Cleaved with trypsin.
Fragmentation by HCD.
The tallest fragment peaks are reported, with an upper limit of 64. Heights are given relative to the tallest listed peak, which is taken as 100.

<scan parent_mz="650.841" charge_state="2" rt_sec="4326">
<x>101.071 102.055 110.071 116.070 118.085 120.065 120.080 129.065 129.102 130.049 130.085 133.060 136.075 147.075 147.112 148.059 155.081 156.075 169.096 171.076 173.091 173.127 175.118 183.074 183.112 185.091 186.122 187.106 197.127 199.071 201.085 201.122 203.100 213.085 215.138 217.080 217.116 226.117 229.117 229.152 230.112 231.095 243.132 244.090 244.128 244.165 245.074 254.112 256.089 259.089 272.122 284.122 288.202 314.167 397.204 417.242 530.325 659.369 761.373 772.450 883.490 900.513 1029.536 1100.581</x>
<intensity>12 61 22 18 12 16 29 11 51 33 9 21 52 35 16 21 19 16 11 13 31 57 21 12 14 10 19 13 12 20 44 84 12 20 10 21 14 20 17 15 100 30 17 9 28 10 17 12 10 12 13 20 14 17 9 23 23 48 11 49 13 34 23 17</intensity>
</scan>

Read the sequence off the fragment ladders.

A neutral mass of 1299.667 Da follows from the precursor at m/z 650.841 with charge 2+.

y series, read from the C-terminus, beginning at water plus a proton (19.018):
y1 175.118: +156.100 = R
y2 288.202: +113.084 = L/I
y3 417.242: +129.040 = E
y4 530.325: +113.083 = L/I
y5 659.369: +129.044 = E
y6 772.450: +113.081 = L/I
y7 900.513: +128.063 = Q
y9 1100.581: +200.068 = perhaps A + E, or C + P (order unknown)
Remaining mass between the last y ion and MH+: 200.09 = perhaps A + E (order unknown)

b ions, from the N-terminus, starting at a proton (1.007):
b2 201.085: +200.078 = perhaps A + E, or C + P (order unknown)
b3 272.122: +71.037 = A

Given the precursor mass, the b ion at 272.122 and the y ion at 900.513 break bonds that are 129.05 apart: E

Result: <200.078>AEQLELELR, incomplete where a mass is shown. I and L are not distinguished.

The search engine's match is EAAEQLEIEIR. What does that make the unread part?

- EA: calculated 200.080, observed 200.078
Whole peptide: calculated 1299.667 Da, measured 1299.667.

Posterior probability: 99%
Explained peaks: 101.07: imm Q, 102.06: a1, 173.09: a2, 175.12: y1, 183.07: b2-H2O, 201.09: b2, 244.13: a3, 254.11: b3-H2O, 272.12: b3, 288.20: y2, 417.24: y3, 530.33: y4, 659.37: y5, 772.45: y6, 883.49: y7-NH3, 900.51: y7, 1100.58: y9